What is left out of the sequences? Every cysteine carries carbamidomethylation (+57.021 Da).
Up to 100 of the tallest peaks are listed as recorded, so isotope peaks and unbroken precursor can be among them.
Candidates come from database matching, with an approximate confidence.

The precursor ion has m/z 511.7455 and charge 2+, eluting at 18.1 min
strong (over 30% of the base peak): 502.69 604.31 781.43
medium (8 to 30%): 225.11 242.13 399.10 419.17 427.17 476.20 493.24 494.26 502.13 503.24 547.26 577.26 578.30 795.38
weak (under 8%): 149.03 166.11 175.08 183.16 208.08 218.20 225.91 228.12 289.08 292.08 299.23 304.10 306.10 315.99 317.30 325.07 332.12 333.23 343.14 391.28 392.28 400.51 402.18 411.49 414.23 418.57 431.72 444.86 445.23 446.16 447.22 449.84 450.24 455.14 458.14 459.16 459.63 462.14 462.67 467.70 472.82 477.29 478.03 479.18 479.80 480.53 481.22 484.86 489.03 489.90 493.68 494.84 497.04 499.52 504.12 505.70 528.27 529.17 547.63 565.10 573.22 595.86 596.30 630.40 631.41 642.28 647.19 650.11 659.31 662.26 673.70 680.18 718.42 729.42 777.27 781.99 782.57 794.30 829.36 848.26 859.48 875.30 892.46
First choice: VKDDDGFAR [0.99]
PTMs: none; Mass error: -6.3 ppm; Share of listed intensity explained: 16%; Backbone bonds with an ion: 6 of 8; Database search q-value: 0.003; Source protein: C2 domain-containing protein (AB1Y20_005025, A0AB34J307); Protein positions: 632-640; Measured neutral mass: 1021.476 Da
Fragment annotation: precursor-H2O++ (502.69); y7 (795.38); y5-H2O (547.26); y4 (450.24); b5 (573.22); b4 (458.14); y1 (175.08); b6 (630.40); b8 (848.26); b3 (343.14); y6-H2O (662.26)

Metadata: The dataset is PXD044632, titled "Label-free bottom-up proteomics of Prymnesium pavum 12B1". Species sampled: Prymnesium parvum. The sample: strain: 12B1; material: lyophilized cell pellet; extract: tryptic peptides (urea/SDS lysate). The sample was digested using trypsin. Spectra from Orbitrap Fusion, fragmentation method CID. MS2 resolution: low (0.5 m/z tolerance).